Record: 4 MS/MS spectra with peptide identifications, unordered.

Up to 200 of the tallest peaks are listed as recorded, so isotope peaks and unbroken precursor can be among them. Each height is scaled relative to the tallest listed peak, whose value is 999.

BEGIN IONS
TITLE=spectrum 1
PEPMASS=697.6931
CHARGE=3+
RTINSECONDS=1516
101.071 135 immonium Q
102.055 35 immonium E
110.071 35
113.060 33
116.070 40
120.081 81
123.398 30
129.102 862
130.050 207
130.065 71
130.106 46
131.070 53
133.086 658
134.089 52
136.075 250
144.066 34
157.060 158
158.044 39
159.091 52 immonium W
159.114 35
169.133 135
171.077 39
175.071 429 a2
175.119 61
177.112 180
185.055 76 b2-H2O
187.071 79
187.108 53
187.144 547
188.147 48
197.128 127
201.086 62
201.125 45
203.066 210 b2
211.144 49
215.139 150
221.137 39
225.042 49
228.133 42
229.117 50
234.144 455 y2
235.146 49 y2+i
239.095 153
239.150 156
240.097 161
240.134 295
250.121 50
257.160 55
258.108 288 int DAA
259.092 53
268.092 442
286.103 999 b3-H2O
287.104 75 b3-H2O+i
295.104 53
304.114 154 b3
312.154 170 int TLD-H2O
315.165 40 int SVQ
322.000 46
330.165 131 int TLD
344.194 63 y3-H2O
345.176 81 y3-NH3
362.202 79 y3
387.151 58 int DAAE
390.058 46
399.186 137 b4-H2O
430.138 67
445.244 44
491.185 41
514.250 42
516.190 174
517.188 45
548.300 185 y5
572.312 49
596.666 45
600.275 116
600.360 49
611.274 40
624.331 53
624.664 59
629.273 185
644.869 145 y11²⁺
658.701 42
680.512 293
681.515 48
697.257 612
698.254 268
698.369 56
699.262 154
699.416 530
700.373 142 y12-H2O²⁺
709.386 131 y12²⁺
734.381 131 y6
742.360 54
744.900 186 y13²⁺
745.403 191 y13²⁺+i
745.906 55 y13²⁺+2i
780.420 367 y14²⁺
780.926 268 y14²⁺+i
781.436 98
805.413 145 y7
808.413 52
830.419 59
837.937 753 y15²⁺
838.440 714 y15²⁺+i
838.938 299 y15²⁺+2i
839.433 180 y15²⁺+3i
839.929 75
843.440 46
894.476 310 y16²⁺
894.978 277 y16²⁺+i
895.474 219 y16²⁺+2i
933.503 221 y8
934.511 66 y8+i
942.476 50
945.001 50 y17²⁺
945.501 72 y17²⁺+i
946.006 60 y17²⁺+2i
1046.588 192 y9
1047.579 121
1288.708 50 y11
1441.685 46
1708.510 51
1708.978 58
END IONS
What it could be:
* DSTLDAAEEIIKAWSVQKS (prob. 99%)
Stretches of unproven order: D1-S2, E9-I10, S15-V16, K18-S19

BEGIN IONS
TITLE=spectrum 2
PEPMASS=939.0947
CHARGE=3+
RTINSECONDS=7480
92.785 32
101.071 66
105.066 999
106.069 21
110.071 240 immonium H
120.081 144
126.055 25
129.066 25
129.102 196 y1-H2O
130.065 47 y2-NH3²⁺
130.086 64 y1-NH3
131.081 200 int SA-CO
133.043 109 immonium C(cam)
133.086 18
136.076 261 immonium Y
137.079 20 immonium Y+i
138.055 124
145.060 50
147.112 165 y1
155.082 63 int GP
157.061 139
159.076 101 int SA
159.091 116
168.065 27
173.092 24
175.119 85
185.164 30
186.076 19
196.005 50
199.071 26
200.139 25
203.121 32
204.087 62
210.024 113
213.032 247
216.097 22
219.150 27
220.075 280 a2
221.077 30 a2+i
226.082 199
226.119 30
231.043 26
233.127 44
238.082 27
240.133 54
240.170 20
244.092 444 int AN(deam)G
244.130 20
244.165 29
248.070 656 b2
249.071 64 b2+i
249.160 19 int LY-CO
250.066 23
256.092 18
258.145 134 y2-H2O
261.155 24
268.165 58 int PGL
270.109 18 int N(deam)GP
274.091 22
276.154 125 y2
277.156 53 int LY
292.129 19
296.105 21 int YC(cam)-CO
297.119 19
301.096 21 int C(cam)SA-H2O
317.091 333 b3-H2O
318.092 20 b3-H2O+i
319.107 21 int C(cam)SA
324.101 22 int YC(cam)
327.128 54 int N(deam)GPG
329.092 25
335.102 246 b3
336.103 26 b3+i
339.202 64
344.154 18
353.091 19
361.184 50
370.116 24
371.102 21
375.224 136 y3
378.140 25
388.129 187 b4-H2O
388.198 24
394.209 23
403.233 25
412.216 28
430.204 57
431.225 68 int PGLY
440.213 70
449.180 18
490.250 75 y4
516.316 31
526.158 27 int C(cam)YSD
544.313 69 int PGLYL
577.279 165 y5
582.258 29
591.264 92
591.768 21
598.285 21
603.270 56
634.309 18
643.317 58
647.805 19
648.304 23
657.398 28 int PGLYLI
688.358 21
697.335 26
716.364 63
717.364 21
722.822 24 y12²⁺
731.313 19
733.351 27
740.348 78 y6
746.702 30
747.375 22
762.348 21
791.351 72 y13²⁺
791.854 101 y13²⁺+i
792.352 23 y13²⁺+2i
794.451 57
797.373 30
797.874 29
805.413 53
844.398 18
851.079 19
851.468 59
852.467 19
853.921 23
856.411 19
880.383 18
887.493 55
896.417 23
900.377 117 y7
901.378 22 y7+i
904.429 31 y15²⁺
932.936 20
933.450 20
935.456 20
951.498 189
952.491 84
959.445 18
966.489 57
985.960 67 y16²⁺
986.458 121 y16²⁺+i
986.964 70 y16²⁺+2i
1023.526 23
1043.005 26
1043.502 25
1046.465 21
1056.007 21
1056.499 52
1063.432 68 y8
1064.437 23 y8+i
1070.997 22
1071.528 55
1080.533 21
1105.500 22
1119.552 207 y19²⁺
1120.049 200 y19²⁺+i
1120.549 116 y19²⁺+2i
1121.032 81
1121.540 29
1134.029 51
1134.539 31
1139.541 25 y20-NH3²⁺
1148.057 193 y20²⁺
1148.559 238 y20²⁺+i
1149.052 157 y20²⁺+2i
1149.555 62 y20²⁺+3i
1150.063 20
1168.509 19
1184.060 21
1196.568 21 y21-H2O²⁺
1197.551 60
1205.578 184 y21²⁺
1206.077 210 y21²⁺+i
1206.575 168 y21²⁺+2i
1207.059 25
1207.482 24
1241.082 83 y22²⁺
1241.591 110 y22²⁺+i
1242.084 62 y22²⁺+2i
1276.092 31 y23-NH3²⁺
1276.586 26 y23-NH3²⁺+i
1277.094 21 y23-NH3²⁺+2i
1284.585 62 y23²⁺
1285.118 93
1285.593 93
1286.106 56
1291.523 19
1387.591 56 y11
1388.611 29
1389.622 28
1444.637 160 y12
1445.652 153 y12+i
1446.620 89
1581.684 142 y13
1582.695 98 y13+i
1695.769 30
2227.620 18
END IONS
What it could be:
* SC(cam)SAN(deam)GPGLYLIHGPNLYC(cam)YSDVEK (prob. 99%)
Stretches of unproven order: S1-C2, P7-L9, P15-L17

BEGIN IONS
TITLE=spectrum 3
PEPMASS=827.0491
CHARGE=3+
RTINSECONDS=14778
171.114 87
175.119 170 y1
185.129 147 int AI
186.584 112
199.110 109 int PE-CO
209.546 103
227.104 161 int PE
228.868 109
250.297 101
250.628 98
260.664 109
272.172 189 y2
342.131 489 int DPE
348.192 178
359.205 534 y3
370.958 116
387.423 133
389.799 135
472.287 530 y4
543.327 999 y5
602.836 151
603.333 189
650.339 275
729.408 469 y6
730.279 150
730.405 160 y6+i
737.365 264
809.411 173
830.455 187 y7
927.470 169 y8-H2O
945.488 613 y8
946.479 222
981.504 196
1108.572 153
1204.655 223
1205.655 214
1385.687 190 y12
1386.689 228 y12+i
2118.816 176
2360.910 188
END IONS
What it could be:
* AFC(cam)DLVWSDPEDVDTWAISPR (prob. 90%)
Stretches of unproven order: A1-D9, P10-V13

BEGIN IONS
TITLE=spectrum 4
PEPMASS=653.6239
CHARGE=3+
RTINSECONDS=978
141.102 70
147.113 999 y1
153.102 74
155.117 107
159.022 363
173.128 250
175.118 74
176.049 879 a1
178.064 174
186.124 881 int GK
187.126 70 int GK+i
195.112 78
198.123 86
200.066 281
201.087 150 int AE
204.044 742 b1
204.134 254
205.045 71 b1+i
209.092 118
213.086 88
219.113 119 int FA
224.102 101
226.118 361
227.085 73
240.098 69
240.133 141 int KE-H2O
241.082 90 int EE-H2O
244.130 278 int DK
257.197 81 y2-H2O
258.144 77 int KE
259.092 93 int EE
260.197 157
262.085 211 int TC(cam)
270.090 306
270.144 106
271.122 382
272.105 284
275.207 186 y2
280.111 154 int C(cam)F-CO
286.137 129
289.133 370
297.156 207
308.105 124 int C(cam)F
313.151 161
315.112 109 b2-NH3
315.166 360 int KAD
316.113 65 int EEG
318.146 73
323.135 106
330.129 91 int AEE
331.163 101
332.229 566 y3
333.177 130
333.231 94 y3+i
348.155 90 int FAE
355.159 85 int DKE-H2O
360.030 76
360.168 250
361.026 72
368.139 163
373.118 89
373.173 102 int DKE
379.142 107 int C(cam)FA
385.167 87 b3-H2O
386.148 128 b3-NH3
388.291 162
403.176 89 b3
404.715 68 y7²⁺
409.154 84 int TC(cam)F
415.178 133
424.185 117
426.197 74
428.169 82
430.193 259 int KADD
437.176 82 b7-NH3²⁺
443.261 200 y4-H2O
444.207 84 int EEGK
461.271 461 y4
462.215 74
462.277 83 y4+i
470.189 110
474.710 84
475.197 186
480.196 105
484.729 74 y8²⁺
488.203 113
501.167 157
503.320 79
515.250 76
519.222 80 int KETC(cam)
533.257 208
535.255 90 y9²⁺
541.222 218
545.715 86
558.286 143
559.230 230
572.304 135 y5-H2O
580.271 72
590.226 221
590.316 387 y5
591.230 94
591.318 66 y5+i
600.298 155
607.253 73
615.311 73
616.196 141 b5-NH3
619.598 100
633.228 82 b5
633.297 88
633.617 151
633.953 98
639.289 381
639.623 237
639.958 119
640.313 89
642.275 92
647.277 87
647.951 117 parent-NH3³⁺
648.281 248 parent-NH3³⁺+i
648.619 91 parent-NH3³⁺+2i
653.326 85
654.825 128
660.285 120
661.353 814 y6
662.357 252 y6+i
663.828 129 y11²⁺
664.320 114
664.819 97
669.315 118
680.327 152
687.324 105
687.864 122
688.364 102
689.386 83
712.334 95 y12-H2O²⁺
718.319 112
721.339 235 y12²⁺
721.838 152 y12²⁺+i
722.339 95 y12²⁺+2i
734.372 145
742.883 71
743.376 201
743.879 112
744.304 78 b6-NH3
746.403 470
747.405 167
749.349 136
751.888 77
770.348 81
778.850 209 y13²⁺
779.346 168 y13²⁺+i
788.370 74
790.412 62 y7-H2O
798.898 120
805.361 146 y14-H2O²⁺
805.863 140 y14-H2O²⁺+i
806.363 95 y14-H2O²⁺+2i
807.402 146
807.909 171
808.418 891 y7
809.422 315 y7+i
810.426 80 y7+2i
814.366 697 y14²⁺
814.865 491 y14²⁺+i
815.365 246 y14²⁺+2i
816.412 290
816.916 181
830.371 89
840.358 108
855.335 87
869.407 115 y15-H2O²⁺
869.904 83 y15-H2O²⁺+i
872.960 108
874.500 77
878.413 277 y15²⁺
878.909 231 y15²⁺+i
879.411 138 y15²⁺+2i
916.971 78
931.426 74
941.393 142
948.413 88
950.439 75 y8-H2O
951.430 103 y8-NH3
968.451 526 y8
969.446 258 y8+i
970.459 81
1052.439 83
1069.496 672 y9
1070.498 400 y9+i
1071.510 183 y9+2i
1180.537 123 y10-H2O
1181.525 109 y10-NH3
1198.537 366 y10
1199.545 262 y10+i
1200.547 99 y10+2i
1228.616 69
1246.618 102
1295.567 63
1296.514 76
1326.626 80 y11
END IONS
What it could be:
* (carb)-C(cam)KADDKETC(cam)FAEEGKK (prob. 99%)
Stretches of unproven order: none

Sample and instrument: This one is from Homo sapiens. Which fragmentation method? HCD.